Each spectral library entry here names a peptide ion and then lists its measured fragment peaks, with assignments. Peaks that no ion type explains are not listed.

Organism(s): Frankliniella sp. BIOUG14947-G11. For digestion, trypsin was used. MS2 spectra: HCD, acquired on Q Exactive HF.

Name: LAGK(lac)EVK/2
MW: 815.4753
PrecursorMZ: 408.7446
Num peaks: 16
129.102 15 y1-H2O
130.087 11 y1-NH3
147.113 21 y1
157.133 59 a2
185.128 29 b2
213.125 6 b4-NH3 2+
246.181 17 y2
258.145 13 internal GK(lac)
329.183 11 internal AGK(lac)
352.203 6 y6 2+
375.223 10 y3
387.188 22 internal GK(lac)E
458.224 11 internal AGK(lac)E
575.340 7 y4
632.360 100 y5
703.401 92 y6
Match confidence: 90%